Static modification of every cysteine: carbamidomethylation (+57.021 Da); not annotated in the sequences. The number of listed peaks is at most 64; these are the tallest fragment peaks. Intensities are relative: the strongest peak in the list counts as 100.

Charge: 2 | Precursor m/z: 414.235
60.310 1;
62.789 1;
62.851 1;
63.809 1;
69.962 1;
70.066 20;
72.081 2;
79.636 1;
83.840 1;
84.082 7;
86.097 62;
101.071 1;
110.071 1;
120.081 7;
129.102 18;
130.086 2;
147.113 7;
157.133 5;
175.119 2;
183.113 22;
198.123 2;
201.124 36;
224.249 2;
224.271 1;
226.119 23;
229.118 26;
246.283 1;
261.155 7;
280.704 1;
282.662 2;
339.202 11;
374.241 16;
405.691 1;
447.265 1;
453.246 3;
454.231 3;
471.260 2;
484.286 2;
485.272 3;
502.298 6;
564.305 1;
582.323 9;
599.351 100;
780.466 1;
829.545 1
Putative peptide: LDPQLNK (99%)
Mods: none; Elemental formula: C36H62N10O12; Bonds covered: 5 of 6; Protein match: 60S ribosomal protein L31 (BJF96_g4318, A0A2J8D9L9); Protein's organism: Verticillium dahliae; Order taken from the database: L1-D2
Peak assignments: 147.113 = y1 | 261.155 = y2 | 374.241 = y3 | 502.298 = y4 | 599.351 = y5 | 229.118 = b2 | 454.231 = b4 | 129.102 = y1-H2O | 130.086 = y1-NH3 | 484.286 = y4-H2O | 485.272 = y4-NH3 | 582.323 = y5-NH3 | 201.124 = a2 | 198.123 = int. PQ-CO | 226.119 = int. PQ | 339.202 = int. PQL | 453.246 = int. PQLN | 70.066 = imm. P | 84.082 = imm. K-NH3 | 86.097 = imm. L/I | 101.071 = imm. Q

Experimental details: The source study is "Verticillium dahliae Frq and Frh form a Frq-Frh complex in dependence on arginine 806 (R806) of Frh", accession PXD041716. Species of origin: Verticillium dahliae JR2. Conditions of this sample: strain: JR2; material: mycelium; medium: simulated xylem medium; time: 2 days; extract: GFP pull-down eluate. Protease: trypsin. The mass spectrometer used for acquisition was Q Exactive HF. The peak lists were processed by MaxQuant, which moves fragments of known charge to their 1+ m/z.